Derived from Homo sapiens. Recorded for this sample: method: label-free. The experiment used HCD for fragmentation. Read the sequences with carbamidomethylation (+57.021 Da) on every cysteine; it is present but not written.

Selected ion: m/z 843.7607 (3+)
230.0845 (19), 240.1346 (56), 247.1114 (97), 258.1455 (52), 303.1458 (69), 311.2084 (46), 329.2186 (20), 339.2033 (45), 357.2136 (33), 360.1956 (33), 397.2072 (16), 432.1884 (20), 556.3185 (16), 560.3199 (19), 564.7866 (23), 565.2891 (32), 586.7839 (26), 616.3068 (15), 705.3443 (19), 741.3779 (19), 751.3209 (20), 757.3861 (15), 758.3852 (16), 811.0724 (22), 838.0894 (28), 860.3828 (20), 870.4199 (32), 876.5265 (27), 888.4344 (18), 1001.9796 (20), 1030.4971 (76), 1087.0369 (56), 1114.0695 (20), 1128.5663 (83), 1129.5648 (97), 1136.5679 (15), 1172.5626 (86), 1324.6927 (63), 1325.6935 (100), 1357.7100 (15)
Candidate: VGTVIGSNKLEQMPSKEDAIEHF
Confidence: high
Chemical formula: C110H177N29O37S; Calculated monoisotopic mass: 2528.2581 Da; Precursor mass error: +0.9 ppm; Bonds covered: 9 of 22; Protein match: Poly [ADP-ribose] polymerase 1 (PARP1, P09874); Position in protein: 592-614; Measured neutral mass: 2528.260 Da
Ions assigned: 240.1346 -> b3-H2O, 258.1455 -> b3, 303.1458 -> y2, 329.2186 -> a4, 339.2033 -> b4-H2O, 357.2136 -> b4, 432.1884 -> y3, 586.7839 -> y10(2+), 616.3068 -> y5, 838.0894 -> prec-NH3(3+), 860.3828 -> y7, 1001.9796 -> y17(2+), 1030.4971 -> y18(2+), 1087.0369 -> y19(2+), 1114.0695 -> b21(2+), 1136.5679 -> y20(2+), 1172.5626 -> y10, 1357.7100 -> b13
Probably co-isolated: VM[Oxidation]IPVPAGVEDGQTVR (2+, m/z 842.44): 247.1114 -> b2, 360.1956 -> b3, 556.3185 -> b5, 560.3199 -> y5, 1128.5663 -> y11, 1324.6927 -> y13